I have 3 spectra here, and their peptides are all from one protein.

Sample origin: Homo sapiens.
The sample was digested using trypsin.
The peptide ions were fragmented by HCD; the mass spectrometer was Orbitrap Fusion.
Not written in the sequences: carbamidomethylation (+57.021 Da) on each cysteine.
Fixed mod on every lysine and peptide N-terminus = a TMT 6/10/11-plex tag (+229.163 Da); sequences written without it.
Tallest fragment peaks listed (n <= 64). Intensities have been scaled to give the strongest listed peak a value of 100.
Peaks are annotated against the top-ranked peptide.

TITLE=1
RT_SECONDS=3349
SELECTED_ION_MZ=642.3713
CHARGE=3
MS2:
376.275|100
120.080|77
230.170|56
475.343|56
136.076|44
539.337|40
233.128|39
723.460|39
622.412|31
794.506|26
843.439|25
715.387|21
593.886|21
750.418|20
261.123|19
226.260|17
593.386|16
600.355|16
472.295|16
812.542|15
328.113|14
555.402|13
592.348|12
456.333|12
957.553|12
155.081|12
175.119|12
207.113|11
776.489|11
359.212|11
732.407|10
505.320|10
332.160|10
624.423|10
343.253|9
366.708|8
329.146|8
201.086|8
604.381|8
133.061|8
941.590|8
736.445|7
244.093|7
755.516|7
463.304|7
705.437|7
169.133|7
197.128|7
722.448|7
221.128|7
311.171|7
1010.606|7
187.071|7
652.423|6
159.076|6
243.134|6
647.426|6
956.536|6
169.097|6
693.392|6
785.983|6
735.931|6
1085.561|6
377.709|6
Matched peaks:
376.275 y1
505.320 y2
592.348 y3
693.392 y4
750.418 y5
343.253 b1
456.333 b2
555.402 b3
755.516 b5
812.542 b6
941.590 b7
732.407 y5-H2O
366.708 y5-H2O++
624.423 b4-H2O
1010.606 b8-H2O
120.080 immonium F
230.170 intact tag
Likeliest peptide: ILVSIGESFGTSEK
Est. probability: 99%

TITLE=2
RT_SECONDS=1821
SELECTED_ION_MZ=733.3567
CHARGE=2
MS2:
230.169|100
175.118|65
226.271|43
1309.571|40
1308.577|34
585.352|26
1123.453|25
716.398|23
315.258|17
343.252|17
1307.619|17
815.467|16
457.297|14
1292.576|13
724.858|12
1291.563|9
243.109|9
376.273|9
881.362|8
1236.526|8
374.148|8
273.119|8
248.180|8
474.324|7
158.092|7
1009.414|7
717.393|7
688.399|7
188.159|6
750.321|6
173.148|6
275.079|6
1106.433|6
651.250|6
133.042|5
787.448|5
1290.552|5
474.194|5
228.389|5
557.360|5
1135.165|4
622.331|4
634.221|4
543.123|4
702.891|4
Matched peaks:
175.118 y1
651.250 y5
750.321 y6
881.362 y7
1009.414 y8
1123.453 y9
343.252 b1
457.297 b2
585.352 b3
716.398 b4
815.467 b5
158.092 y1-NH3
273.119 y2-NH3
474.194 y4-NH3
634.221 y5-NH3
1106.433 y9-NH3
315.258 a1
557.360 a3
688.399 a4
724.858 precursor-NH3++
243.109 internal NQ
275.079 internal CN
374.148 internal NQM
133.042 immonium C(cam)
230.169 intact tag
Likeliest peptide: INQMVCNSDR
Est. probability: 99%

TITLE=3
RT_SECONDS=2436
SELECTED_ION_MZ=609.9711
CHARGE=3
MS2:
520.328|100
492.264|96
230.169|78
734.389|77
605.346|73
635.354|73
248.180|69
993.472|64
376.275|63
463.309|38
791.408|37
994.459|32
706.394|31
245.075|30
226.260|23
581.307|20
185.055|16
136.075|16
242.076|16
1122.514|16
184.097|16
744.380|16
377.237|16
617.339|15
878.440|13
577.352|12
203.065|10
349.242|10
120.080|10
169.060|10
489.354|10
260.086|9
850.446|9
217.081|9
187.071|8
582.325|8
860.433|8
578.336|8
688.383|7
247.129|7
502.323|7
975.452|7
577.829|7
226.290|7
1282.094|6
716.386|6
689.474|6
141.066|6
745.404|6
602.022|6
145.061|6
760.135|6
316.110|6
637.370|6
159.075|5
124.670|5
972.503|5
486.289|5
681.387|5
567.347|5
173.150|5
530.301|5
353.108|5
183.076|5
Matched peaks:
376.275 y1
463.309 y2
520.328 y3
635.354 y4
706.394 y5
377.237 b1
492.264 b2
605.346 b3
734.389 b4
791.408 b5
878.440 b6
993.472 b7
1122.514 b8
502.323 y3-H2O
617.339 y4-H2O
688.383 y5-H2O
716.386 b4-H2O
860.433 b6-H2O
975.452 b7-H2O
349.242 a1
577.352 a3
850.446 a6
145.061 internal GS
159.075 internal EG-CO
169.060 internal EG-H2O
185.055 internal SD-H2O
187.071 internal EG
203.065 internal SD
217.081 internal DE-CO
242.076 internal GSD-H2O
245.075 internal DE
260.086 internal GSD
316.110 internal DEA
120.080 immonium F
230.169 intact tag
Likeliest peptide: FDIEGSDEADGSK
Est. probability: 99%

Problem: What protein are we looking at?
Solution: Retinoblastoma-associated protein (RB1, P06400).

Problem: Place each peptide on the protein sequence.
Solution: ILVSIGESFGTSEK (831-844), INQMVCNSDR (848-857), FDIEGSDEADGSK (877-889).

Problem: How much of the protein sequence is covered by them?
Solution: 37/928 residues (4%).